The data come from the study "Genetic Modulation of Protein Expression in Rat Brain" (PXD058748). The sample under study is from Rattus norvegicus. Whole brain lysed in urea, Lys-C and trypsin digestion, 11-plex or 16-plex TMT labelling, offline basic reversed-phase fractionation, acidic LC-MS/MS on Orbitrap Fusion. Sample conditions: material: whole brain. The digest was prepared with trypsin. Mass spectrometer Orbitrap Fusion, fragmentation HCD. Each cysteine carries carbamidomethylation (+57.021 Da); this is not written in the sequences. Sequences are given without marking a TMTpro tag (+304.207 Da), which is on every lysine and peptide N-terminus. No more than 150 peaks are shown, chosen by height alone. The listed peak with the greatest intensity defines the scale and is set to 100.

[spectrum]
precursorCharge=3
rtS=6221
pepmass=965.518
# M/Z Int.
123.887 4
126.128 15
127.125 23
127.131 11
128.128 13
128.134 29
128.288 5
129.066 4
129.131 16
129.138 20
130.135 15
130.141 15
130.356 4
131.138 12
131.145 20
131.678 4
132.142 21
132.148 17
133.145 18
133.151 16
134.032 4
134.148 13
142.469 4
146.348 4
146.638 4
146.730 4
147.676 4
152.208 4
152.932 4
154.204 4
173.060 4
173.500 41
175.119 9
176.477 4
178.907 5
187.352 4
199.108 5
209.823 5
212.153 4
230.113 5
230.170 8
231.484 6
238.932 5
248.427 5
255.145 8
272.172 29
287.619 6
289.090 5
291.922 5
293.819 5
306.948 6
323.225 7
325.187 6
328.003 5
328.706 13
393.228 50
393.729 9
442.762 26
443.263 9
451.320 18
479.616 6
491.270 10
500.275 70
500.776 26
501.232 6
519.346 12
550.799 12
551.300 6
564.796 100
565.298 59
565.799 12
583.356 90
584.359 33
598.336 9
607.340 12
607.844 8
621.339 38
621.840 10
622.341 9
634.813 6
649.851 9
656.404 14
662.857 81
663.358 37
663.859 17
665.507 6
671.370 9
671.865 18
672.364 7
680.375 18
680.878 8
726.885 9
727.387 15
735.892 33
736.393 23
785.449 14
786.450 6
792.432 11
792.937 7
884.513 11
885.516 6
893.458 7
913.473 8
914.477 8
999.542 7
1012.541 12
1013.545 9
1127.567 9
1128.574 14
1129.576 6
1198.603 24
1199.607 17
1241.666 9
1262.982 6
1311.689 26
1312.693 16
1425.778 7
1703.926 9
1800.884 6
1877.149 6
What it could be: {"ITHEVDELTQIIADVSQDPTLPR": 0.99}
Modifications: only the fixed ones | Molecular formula: C120[13C]7H209N31[15N]2O43 | Monoisotopic mass: 2893.5358 Da | Intensity explained: 80% | Backbone bonds with an ion: 17 of 22 | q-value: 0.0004
Ions assigned: b7^2+ = 564.796 | y5 = 583.356 | b9-18^2+ = 662.857 | b6^2+ = 500.275 | b7^2+ isotope = 565.298 | b4^2+ = 393.228 | b8^2+ = 621.339 | b9-18^2+ isotope = 663.358 | y5 isotope = 584.359 | b10^2+ = 735.892 | tag reporter = 128.134 | y2 = 272.172 | b5^2+ = 442.762 | b6^2+ isotope = 500.776 | y12 = 1311.689 | y11 = 1198.603 | tag reporter = 127.125 | b10^2+ isotope = 736.393 | tag reporter = 132.142 | tag reporter = 129.138 | tag reporter = 131.145 | tag reporter = 133.145 | b9^2+ = 671.865 | y6-18 = 680.375 | y11 isotope = 1199.607 | b9-18^2+ 2nd isotope = 663.859 | tag reporter = 132.148 | tag reporter = 129.131 | y12 isotope = 1312.693 | tag reporter = 133.151 | tag reporter = 130.141 | b10-18^2+ isotope = 727.387 | tag reporter = 130.135 | tag reporter = 126.128 | b4 = 785.449 | b3 = 656.404 | b7 = 1128.574 | tag reporter = 128.128 | b3^2+ = 328.706 | tag reporter = 134.148 | b2 = 519.346 | y9 = 1012.541 | b7^2+ 2nd isotope = 565.799 | tag reporter = 131.138 | b11^2+ = 792.432 | b5 = 884.513 | tag reporter = 127.131 | b6-18^2+ = 491.270 | b8^2+ isotope = 621.840 | b8^2+ 2nd isotope = 622.341 | b10-18^2+ = 726.885 | y1 = 175.119 | b8 = 1241.666 | y9 isotope = 1013.545 | b5^2+ isotope = 443.263 | b4^2+ isotope = 393.729 | y10 = 1127.567 | y2-17 = 255.145 | y8 isotope = 914.477 | y8 = 913.473 | b9^2+ isotope = 672.364 | b11^2+ isotope = 792.937 | b6 = 999.542 | b5 isotope = 885.516 | b4 isotope = 786.450 | b7 isotope = 1129.576 | int PT = 199.108 | int TQ = 230.113